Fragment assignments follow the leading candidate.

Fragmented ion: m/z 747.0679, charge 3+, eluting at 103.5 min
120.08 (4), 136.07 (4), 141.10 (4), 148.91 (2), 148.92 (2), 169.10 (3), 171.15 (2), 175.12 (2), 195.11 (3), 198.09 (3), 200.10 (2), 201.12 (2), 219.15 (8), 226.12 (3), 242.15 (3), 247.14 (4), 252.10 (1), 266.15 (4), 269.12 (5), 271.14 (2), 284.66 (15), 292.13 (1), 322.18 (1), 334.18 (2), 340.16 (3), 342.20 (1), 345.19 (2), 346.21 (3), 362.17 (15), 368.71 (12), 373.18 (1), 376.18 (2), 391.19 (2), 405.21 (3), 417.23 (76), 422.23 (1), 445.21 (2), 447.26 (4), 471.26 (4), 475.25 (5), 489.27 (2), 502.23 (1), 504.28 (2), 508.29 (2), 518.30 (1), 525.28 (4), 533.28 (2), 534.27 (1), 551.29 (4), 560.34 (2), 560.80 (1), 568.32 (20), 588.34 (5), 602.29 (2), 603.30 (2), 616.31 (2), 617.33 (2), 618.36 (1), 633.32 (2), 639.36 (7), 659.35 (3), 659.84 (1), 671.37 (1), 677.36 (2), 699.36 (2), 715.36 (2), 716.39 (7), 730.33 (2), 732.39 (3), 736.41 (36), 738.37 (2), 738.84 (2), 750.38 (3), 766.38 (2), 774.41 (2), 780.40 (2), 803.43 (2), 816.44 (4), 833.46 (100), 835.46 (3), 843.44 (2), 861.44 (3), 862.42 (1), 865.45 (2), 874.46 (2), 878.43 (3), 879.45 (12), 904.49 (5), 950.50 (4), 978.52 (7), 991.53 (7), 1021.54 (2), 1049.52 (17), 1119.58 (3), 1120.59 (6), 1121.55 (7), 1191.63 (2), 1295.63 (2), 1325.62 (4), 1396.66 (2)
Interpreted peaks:
120.08,Imm-F
136.07,Imm-Y
141.10,int(AP-CO)
169.10,int(AP)
175.12,y1
195.11,int(PP)
200.10,int(AQ)
219.15,a2
242.15,int(LQ)
247.14,b2
266.15,int(APP)
271.14,int(AAQ)
284.66,y5 2+
292.13,int(QY)
334.18,a3
342.20,int(DIL)
362.17,b3
368.71,y7 2+
376.18,int(FDI)
405.21,int(LQY)
417.23,y8 2+
447.26,a4
471.26,y4
475.25,b4
489.27,int(FDIL)
504.28,int(LQYV)
518.30,int(ILQY)
551.29,y5-NH3
560.34,a5
568.32,y5
588.34,b5
639.36,y6
716.39,b6
736.41,y7
816.44,y8-NH3
833.46,y8
861.44,b7-H2O
862.42,b7-NH3
874.46,y17-NH3 2+
879.45,b7
904.49,y9
978.52,b8
991.53,y10
1119.58,y11
1120.59,b10
Best candidate: VFDILQYVAAQSAPPAPPAQR
Match confidence: almost certain, 99%
Modifications: none
Chemical formula: C103H159N27O29
Matched intensity: 75%
Backbone bonds with an ion: 16 of 20
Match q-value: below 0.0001
Precursor neutral mass: 2238.182 Da

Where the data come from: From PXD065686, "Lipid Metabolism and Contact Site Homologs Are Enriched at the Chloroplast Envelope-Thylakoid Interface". Taxonomy: Lathyrus oleraceus. Recorded for this sample: material: chloroplast membrane fraction; extract: sucrose gradient membrane fraction, in-gel tryptic digest. The protease here was trypsin. The spectra were recorded on Orbitrap Eclipse.